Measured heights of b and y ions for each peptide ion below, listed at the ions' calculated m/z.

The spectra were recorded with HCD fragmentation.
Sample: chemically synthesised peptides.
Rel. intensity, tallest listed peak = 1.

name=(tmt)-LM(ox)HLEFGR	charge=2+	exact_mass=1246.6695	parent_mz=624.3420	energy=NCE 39
175.119=1.00 <y1>,
232.140=0.18 <y2>,
343.254=0.73 <b1>,
379.209=1.00 <y3>,
435.241=0.18 <b5^2+>,
490.290=0.09 <b2>,
508.251=0.18 <y4>,
621.336=0.27 <y5>,
627.349=0.27 <b3>,
758.394=0.45 <y6>,
869.475=0.09 <b5>

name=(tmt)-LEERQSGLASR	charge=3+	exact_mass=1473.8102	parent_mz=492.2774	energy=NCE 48
175.119=1.00 <y1>,
262.151=0.19 <y2>,
333.188=0.35 <y3>,
343.254=0.57 <b1>,
379.224=0.16 <b4^2+>,
437.746=0.13 <y8^2+>,
443.253=0.03 <b5^2+>,
446.272=0.12 <y4>,
472.297=0.64 <b2>,
486.769=0.06 <b6^2+>,
502.268=0.14 <y9^2+>,
503.294=0.35 <y5>,
515.280=0.28 <b7^2+>,
566.789=0.05 <y10^2+>,
571.822=0.10 <b8^2+>,
590.326=0.44 <y6>,
601.339=0.29 <b3>,
607.341=0.02 <b9^2+>,
650.857=0.06 <b10^2+>,
718.384=0.21 <y7>,
757.441=0.07 <b4>,
1029.553=0.05 <b7>

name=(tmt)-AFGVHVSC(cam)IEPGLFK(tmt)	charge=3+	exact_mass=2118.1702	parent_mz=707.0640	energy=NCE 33
301.207=0.02 <b1>,
371.216=0.68 <b5^2+>,
376.276=0.24 <y1>,
395.755=0.15 <y5^2+>,
420.750=0.22 <b6^2+>,
448.276=0.01 <b2>,
464.266=0.27 <b7^2+>,
505.297=0.06 <b3>,
523.344=0.29 <y2>,
544.281=0.33 <b8^2+>,
600.823=0.10 <b9^2+>,
604.366=0.43 <b4>,
636.428=0.08 <y3>,
665.345=0.35 <b10^2+>,
693.450=0.16 <y4>,
713.871=0.01 <b11^2+>,
741.424=0.21 <b5>,
790.502=1.00 <y5>,
798.924=0.02 <b13^2+>,
840.493=0.09 <b6>,
919.545=0.18 <y6>,
927.525=0.03 <b7>,
1032.629=0.05 <y7>,
1087.556=0.02 <b8>,
1192.660=0.04 <y8>,
1200.640=0.02 <b9>,
1279.692=0.07 <y9>,
1329.682=0.05 <b10>,
1378.760=0.01 <y10>

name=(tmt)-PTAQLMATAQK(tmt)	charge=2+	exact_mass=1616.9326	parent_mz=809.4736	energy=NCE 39
327.223=0.04 <b1>,
376.276=0.66 <y1>,
428.271=0.47 <b2>,
499.308=0.54 <b3>,
504.334=0.36 <y2>,
575.371=0.32 <y3>,
627.366=1.00 <b4>,
676.419=0.30 <y4>,
740.450=0.67 <b5>,
747.456=0.32 <y5>,
871.491=0.37 <b6>,
878.497=0.29 <y6>,
942.528=0.24 <b7>,
991.581=0.15 <y7>,
1043.576=0.14 <b8>,
1114.613=0.06 <b9>,
1119.639=0.06 <y8>,
1190.677=0.05 <y9>,
1242.671=0.04 <b10>,
1291.724=0.02 <y10>

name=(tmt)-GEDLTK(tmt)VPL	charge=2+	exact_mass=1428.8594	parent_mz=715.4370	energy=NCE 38
229.155=0.25 <y2>,
287.192=0.06 <b1>,
328.223=0.02 <y3>,
416.234=0.10 <b2>,
531.261=0.47 <b3>,
551.829=1.00 <b6^2+>,
601.363=0.89 <b7^2+>,
644.345=0.09 <b4>,
649.890=0.03 <b8^2+>,
685.481=0.03 <y4>,
745.393=0.09 <b5>,
786.529=0.05 <y5>,
899.613=0.06 <y6>,
1014.640=0.02 <y7>,
1102.651=0.03 <b6>,
1201.719=0.03 <b7>

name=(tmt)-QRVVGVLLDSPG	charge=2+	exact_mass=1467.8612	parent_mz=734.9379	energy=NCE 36
173.092=0.90 <y2>,
260.124=0.17 <y3>,
358.229=0.02 <b1>,
434.782=0.13 <b6^2+>,
491.324=0.28 <b7^2+>,
514.330=0.04 <b2>,
547.866=0.13 <b8^2+>,
605.379=1.00 <b9^2+>,
613.398=0.02 <b3>,
648.896=0.18 <b10^2+>,
697.422=0.03 <b11^2+>,
712.467=0.02 <b4>,
769.488=0.03 <b5>,
868.557=0.09 <b6>,
981.641=0.09 <b7>,
1094.725=0.03 <b8>,
1209.752=0.21 <b9>,
1296.784=0.05 <b10>